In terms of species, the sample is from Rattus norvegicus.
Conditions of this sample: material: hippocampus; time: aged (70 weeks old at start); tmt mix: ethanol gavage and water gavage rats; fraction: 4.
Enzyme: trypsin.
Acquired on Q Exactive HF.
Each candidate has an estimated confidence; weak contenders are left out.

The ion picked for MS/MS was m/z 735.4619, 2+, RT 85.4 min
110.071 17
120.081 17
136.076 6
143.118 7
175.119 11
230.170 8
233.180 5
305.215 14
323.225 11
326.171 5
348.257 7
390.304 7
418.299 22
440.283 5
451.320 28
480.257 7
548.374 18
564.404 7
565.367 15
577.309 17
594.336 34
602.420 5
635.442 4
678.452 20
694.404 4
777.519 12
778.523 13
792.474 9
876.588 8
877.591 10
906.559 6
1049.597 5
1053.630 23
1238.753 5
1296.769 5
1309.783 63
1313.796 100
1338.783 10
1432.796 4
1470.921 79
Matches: {"(tmtpro)-LFLVVPPPQR": "99%"}
Mods: a TMTpro tag on the N-terminus
Monoisotopic mass: 1468.9091 Da
Precursor error: +0.1 ppm
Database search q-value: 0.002
From protein: NHS-like 1 (Nhsl1, A0A8I6ASC1)
Position in protein: 1270-1279
Residues the ladder does not order: P6-Q9
Assigned peaks: y5 at 594.34, b1 at 418.30, b3 at 678.45, y5-NH3 at 577.31, imm(F) at 120.08, b2 at 565.37, tag ion at 305.22, b4 at 777.52, y1 at 175.12, y7 at 792.47, b5 at 876.59, a1 at 390.30, y4-NH3 at 480.26